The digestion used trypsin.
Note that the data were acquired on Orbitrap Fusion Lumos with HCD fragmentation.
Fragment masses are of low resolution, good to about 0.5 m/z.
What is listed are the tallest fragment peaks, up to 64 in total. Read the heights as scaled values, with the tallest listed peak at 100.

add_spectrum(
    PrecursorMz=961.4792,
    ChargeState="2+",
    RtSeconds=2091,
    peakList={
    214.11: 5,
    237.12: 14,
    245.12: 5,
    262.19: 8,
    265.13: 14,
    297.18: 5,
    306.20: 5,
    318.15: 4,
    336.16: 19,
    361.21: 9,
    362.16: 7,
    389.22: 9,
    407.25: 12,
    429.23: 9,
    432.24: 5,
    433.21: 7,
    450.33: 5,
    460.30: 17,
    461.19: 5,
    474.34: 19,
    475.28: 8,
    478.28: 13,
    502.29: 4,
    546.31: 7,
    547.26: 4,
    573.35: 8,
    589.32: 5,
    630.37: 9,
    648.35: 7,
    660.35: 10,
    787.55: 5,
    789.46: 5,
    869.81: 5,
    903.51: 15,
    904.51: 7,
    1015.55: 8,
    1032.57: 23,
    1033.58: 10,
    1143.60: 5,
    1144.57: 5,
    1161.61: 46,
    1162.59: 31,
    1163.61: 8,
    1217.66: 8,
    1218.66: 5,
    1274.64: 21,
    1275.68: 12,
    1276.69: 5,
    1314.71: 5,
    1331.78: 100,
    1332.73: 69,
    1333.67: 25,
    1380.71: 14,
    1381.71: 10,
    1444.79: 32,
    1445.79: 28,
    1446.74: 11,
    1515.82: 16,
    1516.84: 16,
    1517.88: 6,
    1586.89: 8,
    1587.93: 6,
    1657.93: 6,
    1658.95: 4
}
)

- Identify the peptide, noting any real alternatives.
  {"TYAAALGIEENEADIVSR": "99%"}

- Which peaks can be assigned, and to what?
  1331.78 y12, 1332.73 y12 isotope, 1161.61 y10, 1444.79 y13, 1162.59 y10 isotope, 1445.79 y13 isotope, 1032.57 y9, 1274.64 y11, 336.16 b3, 474.34 y4, 460.30 b5-H2O, 1515.82 y14, 1516.84 y14 isotope, 903.51 y8, 237.12 a2, 265.13 b2, 478.28 b5, 1275.68 y11 isotope, 407.25 b4, 1033.58 y9 isotope, 660.35 y6, 361.21 y3, 389.22 b4-H2O, 630.37 b7-H2O, 262.19 y2, 475.28 y4 isotope, 1015.55 y9-NH3, 1586.89 y15, 573.35 b6-H2O, 648.35 b7, 904.51 y8 isotope, 1657.93 y16, 1587.93 y15 isotope, 1314.71 y12-NH3, 589.32 y5, 1143.60 y10-H2O, 450.33 a5, 789.46 y7, 461.19 b5-H2O isotope, 245.12 y2-NH3, 1658.95 y16 isotope, 318.15 b3-H2O

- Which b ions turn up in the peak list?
  b2, b3, b4, b5 and b7.

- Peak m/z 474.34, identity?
  What appears at m/z 474.34 is y4, namely the last 4 residues (IVSR), charge 1+.